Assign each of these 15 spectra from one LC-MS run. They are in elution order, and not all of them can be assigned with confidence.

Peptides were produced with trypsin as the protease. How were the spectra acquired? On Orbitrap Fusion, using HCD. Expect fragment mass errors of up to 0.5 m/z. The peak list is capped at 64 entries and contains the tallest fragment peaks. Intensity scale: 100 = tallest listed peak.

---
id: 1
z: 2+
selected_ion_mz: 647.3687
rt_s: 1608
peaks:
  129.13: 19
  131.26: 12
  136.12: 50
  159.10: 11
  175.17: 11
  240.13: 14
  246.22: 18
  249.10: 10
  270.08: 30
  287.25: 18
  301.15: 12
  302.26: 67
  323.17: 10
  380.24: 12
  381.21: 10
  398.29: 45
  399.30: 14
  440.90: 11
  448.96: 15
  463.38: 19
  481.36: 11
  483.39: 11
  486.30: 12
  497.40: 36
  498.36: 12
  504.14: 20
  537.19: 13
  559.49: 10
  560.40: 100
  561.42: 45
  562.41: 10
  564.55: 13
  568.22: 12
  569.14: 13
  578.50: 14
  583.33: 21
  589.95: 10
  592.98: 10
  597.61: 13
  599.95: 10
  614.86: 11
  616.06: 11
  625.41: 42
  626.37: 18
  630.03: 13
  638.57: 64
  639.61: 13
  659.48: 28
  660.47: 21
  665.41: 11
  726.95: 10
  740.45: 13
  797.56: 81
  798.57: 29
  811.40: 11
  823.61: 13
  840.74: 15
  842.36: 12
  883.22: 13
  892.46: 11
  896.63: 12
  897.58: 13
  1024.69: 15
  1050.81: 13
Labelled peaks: y4 at 497.40 | y5 +K at 625.41 | y6 +D at 740.45 | y7 +G at 797.56 | y8 +V at 896.63 | y8 2+ at 448.96 | y9 +Q at 1024.69 | b2 +(fo)-LQ at 270.08 | b3 +Q at 398.29 | b3-H2O at 380.24 | p-H2O 2+ at 638.57 | b3 M+1 at 399.30 | y4 M+1 at 498.36 | y5 M+1 at 626.37 | y7 M+1 at 798.57
Call: (fo)-LQQVGDKPRPK
Estimated confidence: 0.85

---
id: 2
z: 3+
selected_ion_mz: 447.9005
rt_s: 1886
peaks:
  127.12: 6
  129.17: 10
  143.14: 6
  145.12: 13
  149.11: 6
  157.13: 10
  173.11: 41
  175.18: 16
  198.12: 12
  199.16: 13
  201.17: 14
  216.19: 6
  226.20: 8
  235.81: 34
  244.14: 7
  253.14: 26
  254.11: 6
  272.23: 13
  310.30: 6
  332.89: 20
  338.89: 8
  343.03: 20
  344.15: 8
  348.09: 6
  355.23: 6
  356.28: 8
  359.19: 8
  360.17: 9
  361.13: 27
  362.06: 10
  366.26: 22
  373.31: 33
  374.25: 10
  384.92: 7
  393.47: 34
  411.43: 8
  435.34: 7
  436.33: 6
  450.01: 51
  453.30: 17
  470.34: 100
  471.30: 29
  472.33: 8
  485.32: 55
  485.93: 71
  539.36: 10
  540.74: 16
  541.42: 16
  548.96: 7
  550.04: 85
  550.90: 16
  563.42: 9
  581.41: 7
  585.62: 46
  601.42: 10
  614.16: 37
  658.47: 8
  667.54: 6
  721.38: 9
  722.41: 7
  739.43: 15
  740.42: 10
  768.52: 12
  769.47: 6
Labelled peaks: y1 +R at 175.18 | y2 +P at 272.23 | y5 2+ +QQR at 343.03 | y6 2+ +T at 393.47 | y7 2+ +I at 450.01 | y8 2+ +A at 485.32 | y9 2+ +E at 550.04 | y10 2+ +A at 585.62 | y11 2+ +G at 614.16 | b2 +N(deam)G at 173.11 | b3 +A at 244.14 | b4 +E at 373.31 | b7 +AIT at 658.47 | y1-H2O at 157.13 | b3-H2O at 226.20 | b4-H2O at 355.23 | a2 at 145.12 | a3 at 216.19 | y4-NH3 or b6-H2O at 539.36 | b4 M+1 at 374.25
Call: N(deam)GAEAITQQRPR
Estimated confidence: 0.95

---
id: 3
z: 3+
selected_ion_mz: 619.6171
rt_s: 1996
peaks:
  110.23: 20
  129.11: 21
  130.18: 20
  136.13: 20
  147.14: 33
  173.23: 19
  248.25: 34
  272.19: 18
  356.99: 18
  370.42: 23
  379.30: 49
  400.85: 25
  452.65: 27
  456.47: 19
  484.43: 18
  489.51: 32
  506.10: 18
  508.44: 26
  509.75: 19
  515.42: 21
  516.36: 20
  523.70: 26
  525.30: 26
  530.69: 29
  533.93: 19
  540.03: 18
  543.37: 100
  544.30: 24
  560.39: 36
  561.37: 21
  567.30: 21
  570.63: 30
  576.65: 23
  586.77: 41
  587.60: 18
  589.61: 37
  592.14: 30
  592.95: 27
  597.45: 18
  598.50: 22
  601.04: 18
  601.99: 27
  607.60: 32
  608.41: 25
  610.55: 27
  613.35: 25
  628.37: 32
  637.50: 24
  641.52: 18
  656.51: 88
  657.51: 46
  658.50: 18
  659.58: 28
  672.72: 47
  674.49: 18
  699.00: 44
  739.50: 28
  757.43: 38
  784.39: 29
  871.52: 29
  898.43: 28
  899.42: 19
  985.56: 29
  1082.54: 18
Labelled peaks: y1 +K at 147.14 | y2 +T at 248.25 | y3 +M at 379.30 | y4 +E at 508.44 | y5 +E at 637.50 | y6 +M(ox) at 784.39 | y7 +N at 898.43 | y8 +S at 985.56 | y10 2+ +TN at 601.04 | b5 at 543.37 | b5 2+ at 272.19 | b6 +L at 656.51 | b7 +T at 757.43 | b8 +N at 871.52 | b11 2+ +SNM(ox) at 610.55 | y8-H2O 2+ at 484.43 | b5-H2O at 525.30 | a1 or y1-H2O at 129.11 | b13 2+ or b7-H2O at 739.50 | p-H2O 3+ at 613.35 | b5 M+1 at 544.30 | y7 M+1 at 899.42
Call: RPTGMLTNSNM(ox)EEMTK picked at isotope +1
Estimated confidence: 0.95

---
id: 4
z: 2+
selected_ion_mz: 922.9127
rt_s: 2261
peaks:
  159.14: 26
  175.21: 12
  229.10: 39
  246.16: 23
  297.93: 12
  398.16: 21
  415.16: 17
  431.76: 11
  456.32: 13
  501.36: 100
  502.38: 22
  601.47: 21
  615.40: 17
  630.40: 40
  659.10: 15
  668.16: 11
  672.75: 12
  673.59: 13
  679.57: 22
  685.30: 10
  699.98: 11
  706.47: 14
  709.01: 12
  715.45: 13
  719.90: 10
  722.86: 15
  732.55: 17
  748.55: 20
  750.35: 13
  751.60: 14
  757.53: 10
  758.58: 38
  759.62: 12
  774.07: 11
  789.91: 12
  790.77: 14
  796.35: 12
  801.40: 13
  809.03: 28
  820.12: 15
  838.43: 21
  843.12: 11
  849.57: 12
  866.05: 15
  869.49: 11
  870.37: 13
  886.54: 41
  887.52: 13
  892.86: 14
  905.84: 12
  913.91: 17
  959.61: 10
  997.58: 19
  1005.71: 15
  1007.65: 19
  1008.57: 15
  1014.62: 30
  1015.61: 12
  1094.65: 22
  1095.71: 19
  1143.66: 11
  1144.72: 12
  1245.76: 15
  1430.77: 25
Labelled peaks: y1 +R at 175.21 | y2 +A at 246.16 | y5 +PSA at 501.36 | y6 +E at 630.40 | y7 +Q at 758.58 | y8 +Q at 886.54 | y9 +Q at 1014.62 | y10 +E at 1143.66 | y13 +GQ(deam)T at 1430.77 | y14 2+ +W at 809.03 | y15 2+ +N at 866.05 | b2 +NN at 229.10 | b3 +W at 415.16 | b5 +GQ(deam) at 601.47 | b8 +TEQ at 959.61 | y8-NH3 at 869.49 | y9-NH3 at 997.58 | b3-NH3 at 398.16 | b6-NH3 at 685.30 | p-H2O 2+ at 913.91 | W immonium at 159.14 | y5 M+1 at 502.38 | y7 M+1 at 759.62 | y8 M+1 at 887.52 | y9 M+1 at 1015.61
Call: NNWGQ(deam)TEQQQEPSAAR
Estimated confidence: 0.70
Lower-ranked matches: NNWGQTEQ(deam)QQEPSAAR (0.10)
The peaks do not settle the modification site.

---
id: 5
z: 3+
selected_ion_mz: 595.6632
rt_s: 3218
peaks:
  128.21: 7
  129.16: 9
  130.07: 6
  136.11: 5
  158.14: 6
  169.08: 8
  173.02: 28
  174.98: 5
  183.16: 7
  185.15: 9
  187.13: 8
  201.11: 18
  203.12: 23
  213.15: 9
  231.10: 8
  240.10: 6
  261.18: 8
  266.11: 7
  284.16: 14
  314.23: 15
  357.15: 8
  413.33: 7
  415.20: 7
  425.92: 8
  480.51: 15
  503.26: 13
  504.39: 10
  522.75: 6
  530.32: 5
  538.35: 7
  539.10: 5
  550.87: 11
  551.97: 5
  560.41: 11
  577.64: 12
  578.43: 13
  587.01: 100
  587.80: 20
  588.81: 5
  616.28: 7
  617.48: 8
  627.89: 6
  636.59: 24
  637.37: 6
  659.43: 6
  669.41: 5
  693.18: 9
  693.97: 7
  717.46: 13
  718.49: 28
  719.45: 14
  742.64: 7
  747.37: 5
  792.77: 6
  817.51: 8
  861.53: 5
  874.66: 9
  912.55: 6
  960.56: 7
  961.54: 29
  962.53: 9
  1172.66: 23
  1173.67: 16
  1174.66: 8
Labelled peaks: y2 +NK at 261.18 | y4 +KN at 503.26 | y6 +Q(deam)D at 747.37 | y9 2+ +SQL at 538.35 | y10 +P at 1172.66 | y10 2+ at 587.01 | y11 2+ +V at 636.59 | y12 2+ +L at 693.18 | y13 2+ +V at 742.64 | y14 2+ +T at 792.77 | b2 +VT at 201.11 | y1-H2O at 129.16 | y3-H2O at 357.15 | b2-H2O at 183.16 | b3-H2O at 284.16 | a2 at 173.02 | y10 M+1 at 1173.67
Call: VTTVLVPSQLQ(deam)DKNNK
Estimated confidence: 0.50
Lower-ranked matches: VTTVLVPSQLQDKN(deam)NK (0.40)
The peaks do not settle the modification site.

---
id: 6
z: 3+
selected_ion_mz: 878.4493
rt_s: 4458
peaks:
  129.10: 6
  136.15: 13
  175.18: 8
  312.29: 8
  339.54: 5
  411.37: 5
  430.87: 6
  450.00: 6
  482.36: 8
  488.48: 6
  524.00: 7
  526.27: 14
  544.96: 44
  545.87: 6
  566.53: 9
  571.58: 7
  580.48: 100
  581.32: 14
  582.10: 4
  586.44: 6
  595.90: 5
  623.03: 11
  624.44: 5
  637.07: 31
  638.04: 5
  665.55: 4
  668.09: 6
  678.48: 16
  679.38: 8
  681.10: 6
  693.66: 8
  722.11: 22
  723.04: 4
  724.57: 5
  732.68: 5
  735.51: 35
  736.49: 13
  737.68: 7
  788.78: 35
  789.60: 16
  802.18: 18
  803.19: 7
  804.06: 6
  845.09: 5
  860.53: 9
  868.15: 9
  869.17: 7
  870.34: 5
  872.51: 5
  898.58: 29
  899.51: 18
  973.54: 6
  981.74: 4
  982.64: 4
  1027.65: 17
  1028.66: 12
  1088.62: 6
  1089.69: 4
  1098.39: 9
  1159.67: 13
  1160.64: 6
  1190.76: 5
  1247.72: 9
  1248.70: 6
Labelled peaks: y1 +R at 175.18 | y2 +H at 312.29 | y3 +V at 411.37 | y4 +A at 482.36 | y6 +PV at 678.48 | y7 +G at 735.51 | y8 +Y at 898.58 | y8 2+ at 450.00 | y9 +E at 1027.65 | y10 +Y at 1190.76 | y10 2+ at 595.90 | y11 +G at 1247.72 | y11 2+ at 624.44 | y12 2+ +L at 681.10 | b8 at 860.53 | b8 2+ at 430.87 | b9 +I at 973.54 | b10 +D at 1088.62 | b10 2+ at 544.96 | b11 +A at 1159.67 | b11 2+ at 580.48 | b12 2+ +I at 637.07 | b13 2+ +L at 693.66 | b14 2+ +G at 722.11 | b16 2+ +YE at 868.15 | Y immonium at 136.15 | y6 M+1 at 679.38 | y7 M+1 at 736.49 | y8 M+1 at 899.51 | y9 M+1 at 1028.66 | b10 M+1 at 1089.69 | b11 M+1 at 1160.64 | y11 M+1 at 1248.70
Call: IAGHHSQEIDAILGYEYGPVAVHR picked at isotope +1
Estimated confidence: 0.99

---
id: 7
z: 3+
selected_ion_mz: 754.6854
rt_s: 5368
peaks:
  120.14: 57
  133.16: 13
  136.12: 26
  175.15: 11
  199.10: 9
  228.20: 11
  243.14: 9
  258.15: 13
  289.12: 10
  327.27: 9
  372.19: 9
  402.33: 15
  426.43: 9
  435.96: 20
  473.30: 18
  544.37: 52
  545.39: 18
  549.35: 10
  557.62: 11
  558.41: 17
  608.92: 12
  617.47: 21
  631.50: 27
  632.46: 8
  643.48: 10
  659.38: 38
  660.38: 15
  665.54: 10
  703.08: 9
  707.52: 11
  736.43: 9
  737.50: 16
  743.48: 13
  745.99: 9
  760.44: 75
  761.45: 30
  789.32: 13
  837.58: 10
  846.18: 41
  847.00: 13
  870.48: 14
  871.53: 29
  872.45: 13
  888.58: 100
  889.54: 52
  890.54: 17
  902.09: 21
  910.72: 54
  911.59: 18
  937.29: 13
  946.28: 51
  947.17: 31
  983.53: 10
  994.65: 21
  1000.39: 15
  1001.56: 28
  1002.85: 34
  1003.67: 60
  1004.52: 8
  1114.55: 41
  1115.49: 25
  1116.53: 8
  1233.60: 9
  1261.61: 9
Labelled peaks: y1 +R at 175.15 | y2 +N at 289.12 | y3 +I at 402.33 | y4 +A at 473.30 | y5 +A at 544.37 | y6 +D at 659.38 | y7 +T at 760.44 | y8 +Q at 888.58 | y9 +I at 1001.56 | y12 2+ +E(na)NF at 707.52 | y14 2+ +NY at 846.18 | y15 2+ +E at 910.72 | y16 2+ +A at 946.28 | y17 2+ +N at 1002.85 | b3 +SGL at 258.15 | b4 +N at 372.19 | b9 at 1000.39 | b10 +N at 1114.55 | b10 2+ at 557.62 | b11 +F at 1261.61 | b11 2+ at 631.50 | y8-H2O at 870.48 | y9-H2O at 983.53 | F immonium at 120.14 | Y immonium at 136.12 | y5 M+1 at 545.39 | y6 M+1 at 660.38 | y7 M+1 at 761.45 | y8 M+1 at 889.54 | b10 M+1 at 1115.49
Call: SGLNAENYENFIQTDAAINR + a sodium ion in place of a proton (+21.982 Da) (site open)
Estimated confidence: 0.90

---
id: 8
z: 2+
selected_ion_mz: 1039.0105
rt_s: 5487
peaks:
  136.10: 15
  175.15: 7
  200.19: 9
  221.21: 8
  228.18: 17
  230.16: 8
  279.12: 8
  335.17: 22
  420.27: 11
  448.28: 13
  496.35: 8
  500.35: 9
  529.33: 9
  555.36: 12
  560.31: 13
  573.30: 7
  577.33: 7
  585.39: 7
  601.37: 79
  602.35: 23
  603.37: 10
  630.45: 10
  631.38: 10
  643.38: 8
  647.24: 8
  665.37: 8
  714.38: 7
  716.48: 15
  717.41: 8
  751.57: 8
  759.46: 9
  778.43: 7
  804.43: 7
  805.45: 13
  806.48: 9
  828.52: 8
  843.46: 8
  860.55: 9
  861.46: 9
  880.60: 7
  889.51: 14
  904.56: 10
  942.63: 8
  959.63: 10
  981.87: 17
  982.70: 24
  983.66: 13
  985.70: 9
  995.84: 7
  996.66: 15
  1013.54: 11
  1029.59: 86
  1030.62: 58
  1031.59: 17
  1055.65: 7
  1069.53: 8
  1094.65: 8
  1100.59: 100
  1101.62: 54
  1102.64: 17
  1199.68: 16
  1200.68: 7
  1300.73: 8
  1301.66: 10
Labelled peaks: y1 +R at 175.15 | y5 at 601.37 | y6 +D at 716.48 | y9 +PTD at 1029.59 | y10 +A at 1100.59 | y11 +V at 1199.68 | y12 +T at 1300.73 | b2 +GY at 221.21 | b3 +N at 335.17 | b4 +I at 448.28 | b5 +E at 577.33 | b5-NH3 at 560.31 | b6-NH3 at 647.24 | b7-H2O at 759.46 | b8-H2O at 860.55 | b8-NH3 at 861.46 | b9-H2O at 959.63 | a4 at 420.27 | Y immonium at 136.10 | y5 M+1 at 602.35 | y6 M+1 at 717.41 | y9 M+1 at 1030.62 | y10 M+1 at 1101.62 | y11 M+1 at 1200.68
Call: GYNIESLTVAPTDDPTLS(fo)R
Estimated confidence: 0.55
Lower-ranked matches: GYNIESLTVAPTDDPT(fo)LSR (0.30)
The peaks do not settle the modification site.

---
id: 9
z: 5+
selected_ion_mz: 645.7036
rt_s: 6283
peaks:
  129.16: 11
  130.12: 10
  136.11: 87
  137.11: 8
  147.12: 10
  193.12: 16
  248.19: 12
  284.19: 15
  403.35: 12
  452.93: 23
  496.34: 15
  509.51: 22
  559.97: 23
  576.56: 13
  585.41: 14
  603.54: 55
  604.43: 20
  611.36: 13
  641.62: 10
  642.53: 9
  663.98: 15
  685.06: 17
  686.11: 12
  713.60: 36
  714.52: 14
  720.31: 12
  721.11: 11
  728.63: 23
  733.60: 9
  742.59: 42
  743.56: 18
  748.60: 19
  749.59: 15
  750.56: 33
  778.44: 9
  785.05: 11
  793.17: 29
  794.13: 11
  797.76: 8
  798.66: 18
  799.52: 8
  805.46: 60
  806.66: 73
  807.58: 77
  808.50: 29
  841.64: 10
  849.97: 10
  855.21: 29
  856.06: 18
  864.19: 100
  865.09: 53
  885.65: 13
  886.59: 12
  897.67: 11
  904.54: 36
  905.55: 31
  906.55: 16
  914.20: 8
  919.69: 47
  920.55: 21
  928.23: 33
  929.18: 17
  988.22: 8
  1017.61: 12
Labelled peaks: y1 +K at 147.12 | y7 at 805.46 | y8 +V at 904.54 | y8 2+ at 452.93 | y11 2+ +FFQ at 663.98 | y12 2+ +E at 728.63 | y14 2+ +EN at 849.97 | b16 2+ at 885.65 | y1-H2O at 129.16 | y7 2+ or b4 at 403.35
Call: EESGM(ox)PPPWDASLLENEFFQVLDDLDSK
Estimated confidence: 0.25

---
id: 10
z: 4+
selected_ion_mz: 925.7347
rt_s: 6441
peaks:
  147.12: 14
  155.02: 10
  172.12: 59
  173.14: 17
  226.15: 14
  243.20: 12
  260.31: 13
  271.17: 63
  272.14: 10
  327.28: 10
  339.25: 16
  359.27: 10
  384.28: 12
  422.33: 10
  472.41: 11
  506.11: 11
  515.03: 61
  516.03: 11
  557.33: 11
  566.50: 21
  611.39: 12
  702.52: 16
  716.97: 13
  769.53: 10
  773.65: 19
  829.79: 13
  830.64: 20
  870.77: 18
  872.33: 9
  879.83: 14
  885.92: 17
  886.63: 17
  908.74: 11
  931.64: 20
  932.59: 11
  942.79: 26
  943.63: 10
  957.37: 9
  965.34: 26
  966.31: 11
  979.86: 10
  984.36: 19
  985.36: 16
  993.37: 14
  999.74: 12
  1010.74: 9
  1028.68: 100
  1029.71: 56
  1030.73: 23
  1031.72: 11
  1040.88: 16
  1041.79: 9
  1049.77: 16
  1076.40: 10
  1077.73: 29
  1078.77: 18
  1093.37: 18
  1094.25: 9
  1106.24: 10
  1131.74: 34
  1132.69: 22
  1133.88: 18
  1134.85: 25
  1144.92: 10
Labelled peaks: y1 +K at 147.12 | y2 +L at 260.31 | y3 +V at 359.27 | y4 +I at 472.41 | y6 +TE at 702.52 | y7 +Q at 830.64 | y8 +T at 931.64 | y9 +P at 1028.68 | y9 2+ at 515.03 | y10 +C at 1131.74 | y10 2+ at 566.50 | y14 2+ at 773.65 | y18 2+ at 942.79 | b2 +GN at 172.12 | b3 +V at 271.17 | b4 +I at 384.28 | b6 +NL at 611.39 | b17 2+ at 908.74 | b18 2+ +L at 965.34 | b21 2+ +PAG at 1077.73 | a3 or y2-NH3 at 243.20 | y8 M+1 at 932.59 | y9 M+1 at 1029.71
Call: GNVINLSLGFSHPVDHQLPAGITAECPTQTEIVLK picked at isotope +1
Estimated confidence: 0.80

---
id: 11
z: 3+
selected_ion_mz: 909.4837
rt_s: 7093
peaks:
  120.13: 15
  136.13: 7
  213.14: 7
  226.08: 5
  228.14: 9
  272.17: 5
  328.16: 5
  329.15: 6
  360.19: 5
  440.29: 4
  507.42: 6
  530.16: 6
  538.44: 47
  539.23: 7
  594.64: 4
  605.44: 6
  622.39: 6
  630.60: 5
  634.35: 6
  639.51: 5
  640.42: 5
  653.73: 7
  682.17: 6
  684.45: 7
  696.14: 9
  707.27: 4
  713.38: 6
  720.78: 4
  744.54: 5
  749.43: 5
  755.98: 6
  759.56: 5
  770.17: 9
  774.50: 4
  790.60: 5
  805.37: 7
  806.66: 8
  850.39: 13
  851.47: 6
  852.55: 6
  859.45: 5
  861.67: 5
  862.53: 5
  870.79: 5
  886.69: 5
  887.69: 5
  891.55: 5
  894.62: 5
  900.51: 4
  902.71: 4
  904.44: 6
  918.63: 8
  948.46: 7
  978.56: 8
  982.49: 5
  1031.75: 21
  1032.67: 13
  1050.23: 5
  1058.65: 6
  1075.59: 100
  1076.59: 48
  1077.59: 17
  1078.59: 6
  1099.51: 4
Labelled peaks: y7 at 850.39 | y8 +Q at 978.56 | y9 +P at 1075.59 | y9 2+ at 538.44 | b8 at 861.67 | b9 +G at 918.63 | b10 +L at 1031.75 | b13 2+ +PDF at 696.14 | F immonium at 120.13 | y7 M+1 at 851.47 | b10 M+1 at 1032.67 | y9 M+1 at 1076.59
Call: KPVPVLNIGLPDFFIPQGTQEEMR picked at isotope +1
Estimated confidence: 0.85

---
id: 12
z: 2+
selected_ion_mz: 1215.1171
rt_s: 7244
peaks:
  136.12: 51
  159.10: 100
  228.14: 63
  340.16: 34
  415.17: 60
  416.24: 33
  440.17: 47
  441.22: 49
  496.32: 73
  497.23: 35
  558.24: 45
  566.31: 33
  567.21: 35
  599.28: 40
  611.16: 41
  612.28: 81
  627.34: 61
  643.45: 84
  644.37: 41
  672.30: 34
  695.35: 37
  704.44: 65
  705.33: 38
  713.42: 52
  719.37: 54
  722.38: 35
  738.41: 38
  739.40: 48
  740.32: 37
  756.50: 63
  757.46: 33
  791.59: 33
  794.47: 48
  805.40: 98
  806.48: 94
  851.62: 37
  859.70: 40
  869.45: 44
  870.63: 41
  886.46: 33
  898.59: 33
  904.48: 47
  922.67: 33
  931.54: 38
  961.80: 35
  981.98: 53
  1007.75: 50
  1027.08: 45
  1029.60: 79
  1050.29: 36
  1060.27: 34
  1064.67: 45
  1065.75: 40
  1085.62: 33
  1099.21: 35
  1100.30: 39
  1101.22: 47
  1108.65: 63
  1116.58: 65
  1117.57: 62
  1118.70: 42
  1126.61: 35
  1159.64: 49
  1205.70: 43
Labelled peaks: y6 at 704.44 | y9 +PID at 1029.60 | y10 +S at 1116.58 | y11 2+ +H at 627.34 | y17 2+ at 922.67 | y19 2+ +VA at 1007.75 | b3 +DLW at 415.17 | b6 +VAS at 672.30 | p-H2O 2+ at 1205.70 | W immonium at 159.10 | y6 M+1 at 705.33
Call: DLWVASSCSLLHSPIDLSVETR picked at isotope +1
Estimated confidence: 0.90

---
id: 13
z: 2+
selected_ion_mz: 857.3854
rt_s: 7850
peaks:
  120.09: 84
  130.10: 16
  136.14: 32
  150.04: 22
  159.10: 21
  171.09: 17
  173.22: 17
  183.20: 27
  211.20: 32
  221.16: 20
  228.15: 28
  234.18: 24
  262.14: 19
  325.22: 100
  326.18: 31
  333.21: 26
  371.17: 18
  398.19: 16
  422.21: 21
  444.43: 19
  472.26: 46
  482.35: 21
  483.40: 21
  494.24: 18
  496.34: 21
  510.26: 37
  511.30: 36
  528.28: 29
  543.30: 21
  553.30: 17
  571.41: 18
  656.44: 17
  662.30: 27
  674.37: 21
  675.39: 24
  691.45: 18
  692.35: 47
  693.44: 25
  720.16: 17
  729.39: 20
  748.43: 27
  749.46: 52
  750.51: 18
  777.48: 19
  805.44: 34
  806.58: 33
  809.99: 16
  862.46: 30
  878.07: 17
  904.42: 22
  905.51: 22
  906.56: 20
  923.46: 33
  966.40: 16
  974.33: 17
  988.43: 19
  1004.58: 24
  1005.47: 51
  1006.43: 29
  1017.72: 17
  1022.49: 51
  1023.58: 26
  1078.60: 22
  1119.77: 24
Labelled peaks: y1 +M at 150.04 | y2 +A at 221.16 | y4 +NF at 482.35 | y6 +PI at 692.35 | b5 at 528.28 | b6 +Y at 691.45 | b8 +CE at 923.46 | b9 +V at 1022.49 | y6-NH3 at 675.39 | b4-NH3 at 398.19 | b5-H2O at 510.26 | a2 at 159.10 | b6-NH3 or y6-H2O at 674.37 | b9-NH3 or y9-H2O at 1005.47 | F immonium at 120.09 | Y immonium at 136.14 | y6 M+1 at 693.44
Call: EGNNLYCEVPINFAM
Estimated confidence: 0.90

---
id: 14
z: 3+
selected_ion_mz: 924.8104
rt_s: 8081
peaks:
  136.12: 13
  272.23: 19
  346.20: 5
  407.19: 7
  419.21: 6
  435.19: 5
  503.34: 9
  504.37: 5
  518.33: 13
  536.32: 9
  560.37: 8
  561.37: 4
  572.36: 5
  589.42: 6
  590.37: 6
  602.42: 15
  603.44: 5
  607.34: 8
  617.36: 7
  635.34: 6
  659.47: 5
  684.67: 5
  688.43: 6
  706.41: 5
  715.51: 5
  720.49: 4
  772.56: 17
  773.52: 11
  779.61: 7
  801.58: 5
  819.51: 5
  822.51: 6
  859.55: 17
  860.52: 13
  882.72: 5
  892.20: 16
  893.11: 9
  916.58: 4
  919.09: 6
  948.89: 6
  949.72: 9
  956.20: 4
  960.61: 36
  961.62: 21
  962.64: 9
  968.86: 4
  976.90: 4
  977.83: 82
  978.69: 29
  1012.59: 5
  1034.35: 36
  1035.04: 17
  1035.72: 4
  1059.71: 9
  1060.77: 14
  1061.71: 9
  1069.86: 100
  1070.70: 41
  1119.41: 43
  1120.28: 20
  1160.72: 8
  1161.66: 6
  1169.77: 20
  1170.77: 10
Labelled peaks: y5 at 503.34 | y6 +V at 602.42 | y7 +I at 715.51 | y8 +G at 772.56 | y9 +S at 859.55 | y10 +T at 960.61 | y11 +V at 1059.71 | y12 +T at 1160.72 | y18 2+ at 892.20 | y20 2+ +GN at 977.83 | y21 2+ +I at 1034.35 | y22 2+ +A at 1069.86 | y23 2+ +V at 1119.41 | y24 2+ +T at 1169.77 | b3 +VGD at 272.23 | b4 +Y at 435.19 | b5 +T at 536.32 | b6 +V at 635.34 | b7 +A at 706.41 | b8 +I at 819.51 | y22-H2O 2+ at 1060.77 | b5-H2O at 518.33 | b6-H2O at 617.36 | b7-H2O at 688.43 | a6 at 607.34 | Y immonium at 136.12 | y6 M+1 at 603.44 | y8 M+1 at 773.52 | y10 M+1 at 961.62 | y12 M+1 at 1161.66
Call: VGDYTVAIGNPFGLGETVTSGIVSALGR plus a sodium ion in place of a proton (+21.982 Da), site not determined
Estimated confidence: 0.90

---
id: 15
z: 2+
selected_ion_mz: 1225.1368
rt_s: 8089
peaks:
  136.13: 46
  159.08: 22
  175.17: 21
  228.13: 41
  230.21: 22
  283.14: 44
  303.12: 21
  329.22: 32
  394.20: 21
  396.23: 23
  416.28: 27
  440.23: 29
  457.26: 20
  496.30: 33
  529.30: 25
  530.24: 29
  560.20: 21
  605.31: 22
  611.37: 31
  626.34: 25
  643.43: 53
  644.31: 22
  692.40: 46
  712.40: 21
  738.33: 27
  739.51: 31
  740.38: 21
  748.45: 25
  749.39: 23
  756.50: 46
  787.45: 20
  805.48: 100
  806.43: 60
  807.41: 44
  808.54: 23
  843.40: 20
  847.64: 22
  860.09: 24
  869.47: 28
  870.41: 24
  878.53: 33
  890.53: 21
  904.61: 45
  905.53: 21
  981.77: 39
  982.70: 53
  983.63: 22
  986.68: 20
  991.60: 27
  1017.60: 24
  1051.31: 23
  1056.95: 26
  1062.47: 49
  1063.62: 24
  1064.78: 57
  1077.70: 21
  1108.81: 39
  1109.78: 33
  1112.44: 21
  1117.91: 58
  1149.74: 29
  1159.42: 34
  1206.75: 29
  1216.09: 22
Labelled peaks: y1 +R at 175.17 | y2 +Q at 303.12 | y3 +I at 416.28 | y4 +I at 529.30 | y5 +Y at 692.40 | y7 +AD at 878.53 | y8 +L at 991.60 | y9 +A at 1062.47 | b9 at 986.68 | Y immonium at 136.13 | y9 M+1 at 1063.62
Call: QLAEQSLDTSALEALADYIIQR picked at isotope +1
Estimated confidence: 0.45
Lower-ranked matches: QLAEQSIDTSALEALADYIIQR picked at isotope +1 (0.45)
These differ only by I and L, which have the same mass.